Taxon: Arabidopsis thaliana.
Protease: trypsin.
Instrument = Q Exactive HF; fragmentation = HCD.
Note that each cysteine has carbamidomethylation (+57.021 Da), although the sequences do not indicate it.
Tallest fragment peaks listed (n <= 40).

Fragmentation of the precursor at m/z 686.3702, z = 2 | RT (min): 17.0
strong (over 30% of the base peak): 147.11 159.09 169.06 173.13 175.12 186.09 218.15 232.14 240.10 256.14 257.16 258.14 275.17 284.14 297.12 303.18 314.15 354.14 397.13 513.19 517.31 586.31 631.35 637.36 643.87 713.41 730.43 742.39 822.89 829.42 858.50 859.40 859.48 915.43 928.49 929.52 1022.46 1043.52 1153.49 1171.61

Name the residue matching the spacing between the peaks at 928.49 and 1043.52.
Here the gap is 115.03, a match for aspartate (D) with its residue mass of 115.03.

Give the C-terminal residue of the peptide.
Lysine (K)

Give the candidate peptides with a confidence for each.
TVKDVSPHDFVK
Estimated probability: 99%

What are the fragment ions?
- 147.11: y1
- 173.13: a2
- 586.31: y10²⁺
- 742.39: y6
- 829.42: y7
- 928.49: y8
- 1043.52: y9
- 1171.61: y10